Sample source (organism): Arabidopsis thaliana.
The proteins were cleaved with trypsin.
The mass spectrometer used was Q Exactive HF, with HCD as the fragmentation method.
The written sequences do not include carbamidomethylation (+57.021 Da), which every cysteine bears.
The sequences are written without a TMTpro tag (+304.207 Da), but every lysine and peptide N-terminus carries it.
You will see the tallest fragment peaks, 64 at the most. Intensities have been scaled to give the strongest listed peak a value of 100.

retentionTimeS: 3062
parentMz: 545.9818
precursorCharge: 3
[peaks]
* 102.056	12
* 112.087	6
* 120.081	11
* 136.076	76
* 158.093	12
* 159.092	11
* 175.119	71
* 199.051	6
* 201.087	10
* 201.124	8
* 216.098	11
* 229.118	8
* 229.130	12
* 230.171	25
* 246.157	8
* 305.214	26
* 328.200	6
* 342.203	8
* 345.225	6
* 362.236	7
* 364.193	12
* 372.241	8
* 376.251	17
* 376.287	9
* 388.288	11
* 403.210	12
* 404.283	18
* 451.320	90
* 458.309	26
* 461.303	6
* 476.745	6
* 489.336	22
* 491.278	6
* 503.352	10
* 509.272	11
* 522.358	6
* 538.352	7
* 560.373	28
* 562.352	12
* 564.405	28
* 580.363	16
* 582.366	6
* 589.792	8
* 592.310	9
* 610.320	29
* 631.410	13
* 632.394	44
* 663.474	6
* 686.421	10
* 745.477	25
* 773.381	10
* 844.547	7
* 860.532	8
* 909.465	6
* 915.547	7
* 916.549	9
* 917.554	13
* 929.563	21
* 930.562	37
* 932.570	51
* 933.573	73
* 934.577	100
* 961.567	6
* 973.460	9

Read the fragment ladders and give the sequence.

The precursor at m/z 545.9818 with charge 3+ has a neutral mass of 1634.924 Da.

y-ion ladder, read starting at the C-terminus, from H2O plus a proton (19.018):
y1 451.320: +432.302 = K(+304.21)
y2 564.405: +113.085 = L/I
y3 663.474: +99.069 = V
Going from the last y ion to the whole peptide (MH+): 972.46 = a stretch of undetermined residues

Beginning at a proton (1.007), read the b ions from the N-terminus:
b1 362.236: +361.229 = G with the terminal +304.21
b2 509.272: +147.036 = M(+15.99)
b3 610.320: +101.048 = T
b4 773.381: +163.061 = Y
b6 973.460: +200.079 = a gap that may be A + E (this step gives no order)
(MH+ - H2O) less the final b ion: 644.46 = a stretch of undetermined residues

From these steps alone: GM(ox)TY[gap 200.079]VLK. Read L as L or I.

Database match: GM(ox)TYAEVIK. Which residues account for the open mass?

Gap 200.079 -> AE (200.080)
Its calculated mass is 1634.920 Da, and the precursor gives 1634.924.

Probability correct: 99%
Assignments: immonium E = 102.056, immonium Y = 136.076, whole tag = 305.214, int. EVI = 342.203, b1+ = 362.236, y1+ = 451.320, b2+ = 509.272, y2+ = 564.405, b3-H2O+ = 592.310, b3+ = 610.320, y3+ = 663.474, b4+ = 773.381, b6-CH4SO+ = 909.465, b6+ = 973.460
Probable second peptide in the scan: VVEIVAR, charge 2, m/z 545.35; its peaks: y1+ = 175.119, y2+ = 246.157, y3+ = 345.225, y4+ = 458.309, b2+ = 503.352, b3+ = 632.394, y6+ = 686.421, b4+ = 745.477, b5+ = 844.547